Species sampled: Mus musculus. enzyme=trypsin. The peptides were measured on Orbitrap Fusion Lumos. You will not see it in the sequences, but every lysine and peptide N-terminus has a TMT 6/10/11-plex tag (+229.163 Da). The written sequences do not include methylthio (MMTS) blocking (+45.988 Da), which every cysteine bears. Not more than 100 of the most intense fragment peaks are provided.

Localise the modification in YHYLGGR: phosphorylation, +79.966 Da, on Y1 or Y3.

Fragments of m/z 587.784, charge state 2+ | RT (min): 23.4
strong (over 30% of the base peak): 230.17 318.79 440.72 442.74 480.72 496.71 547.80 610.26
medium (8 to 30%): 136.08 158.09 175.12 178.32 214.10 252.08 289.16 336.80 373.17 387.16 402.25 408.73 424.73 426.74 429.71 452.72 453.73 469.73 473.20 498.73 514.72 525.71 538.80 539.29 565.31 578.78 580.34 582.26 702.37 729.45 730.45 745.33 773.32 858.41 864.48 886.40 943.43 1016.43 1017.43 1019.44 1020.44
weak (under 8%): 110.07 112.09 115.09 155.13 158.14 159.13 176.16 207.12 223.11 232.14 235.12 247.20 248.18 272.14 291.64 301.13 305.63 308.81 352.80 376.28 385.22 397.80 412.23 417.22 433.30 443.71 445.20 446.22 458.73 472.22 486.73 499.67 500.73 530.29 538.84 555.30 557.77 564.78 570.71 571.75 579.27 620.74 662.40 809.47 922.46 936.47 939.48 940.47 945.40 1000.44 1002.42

Assigned site Y1: Y(+79.97)HYLGGR. A fit to b(1) at 473.20, b(2) at 610.26 and y(6) at 702.37 is obtained with Y1 and not with Y3.

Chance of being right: 99%
Peak assignments: 610.26 is b(2); 230.17 is tag ion; 538.80 is precursor-H3PO4++; 773.32 is b(3); 136.08 is imm. Y; 289.16 is y(3); 702.37 is y(6); 175.12 is y(1); 473.20 is b(1); 886.40 is b(4); 745.33 is a(3); 578.78 is precursor-H2O++; 565.31 is y(5); 582.26 is a(2); 402.25 is y(4); 158.09 is y(1)-NH3; 943.43 is b(5); 858.41 is a(4); 110.07 is imm. H; 579.27 is precursor-NH3++; 272.14 is y(3)-NH3; 472.22 is b(5)++; 443.71 is b(4)++; 112.09 is imm. R-NH3; 232.14 is y(2); 445.20 is a(1); 1000.44 is b(6); 500.73 is b(6)++; 385.22 is y(4)-NH3